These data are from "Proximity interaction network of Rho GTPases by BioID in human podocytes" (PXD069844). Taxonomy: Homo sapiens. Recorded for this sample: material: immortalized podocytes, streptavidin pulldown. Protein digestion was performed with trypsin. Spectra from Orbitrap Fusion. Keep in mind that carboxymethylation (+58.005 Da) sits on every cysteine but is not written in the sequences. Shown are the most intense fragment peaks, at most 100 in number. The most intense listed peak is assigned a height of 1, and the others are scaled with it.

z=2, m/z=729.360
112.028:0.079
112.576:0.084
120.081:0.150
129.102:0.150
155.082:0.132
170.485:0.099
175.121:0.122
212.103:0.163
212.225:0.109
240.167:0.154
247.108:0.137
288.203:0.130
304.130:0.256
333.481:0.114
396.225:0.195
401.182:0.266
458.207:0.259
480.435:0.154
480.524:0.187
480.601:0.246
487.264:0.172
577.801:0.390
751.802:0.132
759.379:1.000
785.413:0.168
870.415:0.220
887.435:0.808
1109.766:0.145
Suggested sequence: [+27.9949]-AFGPGLQGGSAGSPAR
Reliability: 85%
Runners-up: -
Elemental formula: C62H96N20O21
Theoretical neutral mass: 1456.7059 Da
Bonds covered: 8 of 15
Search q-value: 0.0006
Measured neutral mass: 1456.705 Da
Residues the ladder does not order: A1-F2, G8-A11, G12-A15
Annotation:
* 120.081 = Imm-F
* 155.082 = GP internal
* 175.121 = y1
* 212.103 = GPG internal
* 247.108 = b2
* 304.130 = b3
* 396.225 = PGLQ internal
* 401.182 = b4
* 458.207 = b5
* 487.264 = y5
* 577.801 = y13^2
* 759.379 = y9
* 870.415 = y10-NH3
* 887.435 = y10